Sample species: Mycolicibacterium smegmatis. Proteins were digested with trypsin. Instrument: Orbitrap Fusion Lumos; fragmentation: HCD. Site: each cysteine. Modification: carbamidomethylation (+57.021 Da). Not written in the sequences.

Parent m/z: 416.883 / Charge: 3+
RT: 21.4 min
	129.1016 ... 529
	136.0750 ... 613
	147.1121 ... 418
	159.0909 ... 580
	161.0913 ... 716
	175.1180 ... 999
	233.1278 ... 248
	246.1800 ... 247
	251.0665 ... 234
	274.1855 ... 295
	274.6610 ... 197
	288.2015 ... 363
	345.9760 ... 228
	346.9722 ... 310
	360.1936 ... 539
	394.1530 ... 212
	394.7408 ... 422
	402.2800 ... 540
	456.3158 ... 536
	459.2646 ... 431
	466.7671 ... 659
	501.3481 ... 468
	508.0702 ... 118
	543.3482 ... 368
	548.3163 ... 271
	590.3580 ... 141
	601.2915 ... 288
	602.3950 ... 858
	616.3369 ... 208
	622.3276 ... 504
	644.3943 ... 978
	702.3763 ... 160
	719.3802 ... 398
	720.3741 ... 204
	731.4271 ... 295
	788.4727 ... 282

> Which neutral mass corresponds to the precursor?
Applying (m/z − 1.00728) × 3 yields 1247.627 Da.

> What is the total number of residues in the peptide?
11 residues.

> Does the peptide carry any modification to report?
Nope.

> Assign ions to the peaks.
y1 +R 175.1180
y2 +V 274.1855
y3 +K 402.2800
y4 +V 501.3481
y5 +T 602.3950
y6 +W 788.4727
y6++ 394.7408
y8++ +GS 466.7671
immonium W 159.0909

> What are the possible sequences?
NSDGSWTVKVR (99%)

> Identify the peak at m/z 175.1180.
The ion observed at m/z 175.1180 is y1. It represents the last residue (R), charge 1+.